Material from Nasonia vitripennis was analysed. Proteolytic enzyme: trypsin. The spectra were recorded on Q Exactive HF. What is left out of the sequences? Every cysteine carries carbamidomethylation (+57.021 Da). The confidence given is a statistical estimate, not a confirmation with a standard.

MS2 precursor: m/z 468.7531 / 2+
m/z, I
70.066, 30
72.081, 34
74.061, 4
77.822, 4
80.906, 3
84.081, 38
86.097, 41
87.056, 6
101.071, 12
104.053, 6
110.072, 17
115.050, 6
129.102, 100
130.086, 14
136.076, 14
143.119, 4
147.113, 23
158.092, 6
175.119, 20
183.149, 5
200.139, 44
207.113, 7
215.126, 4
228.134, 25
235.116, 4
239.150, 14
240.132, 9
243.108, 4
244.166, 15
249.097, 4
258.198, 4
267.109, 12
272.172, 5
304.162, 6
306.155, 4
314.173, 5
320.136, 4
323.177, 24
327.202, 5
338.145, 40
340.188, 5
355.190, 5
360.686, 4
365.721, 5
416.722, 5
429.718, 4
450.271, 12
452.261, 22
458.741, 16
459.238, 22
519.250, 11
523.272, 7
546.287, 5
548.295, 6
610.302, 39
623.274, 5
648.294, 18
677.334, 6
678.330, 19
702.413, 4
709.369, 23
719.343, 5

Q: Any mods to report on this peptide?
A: Nope.

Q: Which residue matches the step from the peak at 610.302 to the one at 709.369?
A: The spacing of 99.067 matches valine (V), whose residue mass is 99.068.

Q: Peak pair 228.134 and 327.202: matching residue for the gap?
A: Gap: 99.068 | Match: valine (V) | Residue mass: 99.068

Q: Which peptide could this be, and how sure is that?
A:
#1 NLVSHNPR (confidence 0.99)

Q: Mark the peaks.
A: 70.07 [immonium P]; 72.08 [immonium V]; 86.10 [immonium L/I]; 87.06 [a1]; 110.07 [immonium H]; 158.09 [y1-NH3]; 175.12 [y1]; 200.14 [a2]; 228.13 [b2]; 272.17 [y2]; 327.20 [b3]; 355.19 [y6++]; 523.27 [y4]; 610.30 [y5]; 709.37 [y6]

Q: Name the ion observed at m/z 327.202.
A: Ion: b3. m/z: 327.202. Corresponds to the first 3 residues (NLV), charge 1+.